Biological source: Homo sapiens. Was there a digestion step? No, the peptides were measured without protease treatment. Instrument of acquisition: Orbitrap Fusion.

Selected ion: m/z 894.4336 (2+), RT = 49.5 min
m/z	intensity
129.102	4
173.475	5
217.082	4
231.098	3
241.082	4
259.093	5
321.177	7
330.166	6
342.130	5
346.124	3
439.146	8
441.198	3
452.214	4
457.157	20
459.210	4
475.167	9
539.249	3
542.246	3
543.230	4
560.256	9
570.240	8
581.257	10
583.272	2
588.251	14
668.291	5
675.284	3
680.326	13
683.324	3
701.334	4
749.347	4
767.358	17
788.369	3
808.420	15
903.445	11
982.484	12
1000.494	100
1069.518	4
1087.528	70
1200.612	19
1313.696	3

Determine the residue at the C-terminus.
Serine [S].

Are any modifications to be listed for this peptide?
None.

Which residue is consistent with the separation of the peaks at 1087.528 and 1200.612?
The gap amounts to 113.084; the matching residue is leucine or isoleucine (L/I) at residue mass 113.084.

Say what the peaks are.
321.177 = y3, 903.445 = y8, 1000.494 = y9, 1087.528 = y10, 1200.612 = y11, 1313.696 = y12, 259.093 = b2, 475.167 = b4, 588.251 = b5, 701.334 = b6, 788.369 = b7, 1069.518 = y10-H2O, 241.082 = b2-H2O, 342.130 = b3-H2O, 457.157 = b4-H2O, 570.240 = b5-H2O, 683.324 = b6-H2O, 231.098 = a2, 560.256 = a5, 217.082 = internal-TD, 330.166 = internal-TDL, 346.124 = internal-ETD, 452.214 = internal-PPQE, 459.210 = internal-ETDL, 581.257 = internal-PPQEE, 583.272 = internal-PQEEV, 680.326 = internal-PPQEEV

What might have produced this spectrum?
EETDLISPPQEEVKSS
P(correct): 99%

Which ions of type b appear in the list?
b2, b4, b5, b6 and b7.

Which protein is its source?
Trans-Golgi network integral membrane protein 2 (TGOLN2, O43493), residues 300 to 315.

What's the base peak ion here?
The ion y9 accounts for m/z 1000.494: the last 9 residues (PPQEEVKSS), charge 1+.

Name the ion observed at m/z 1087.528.
The ion y10 gives the peak at m/z 1087.528; it corresponds to the last 10 residues (SPPQEEVKSS), charge 1+.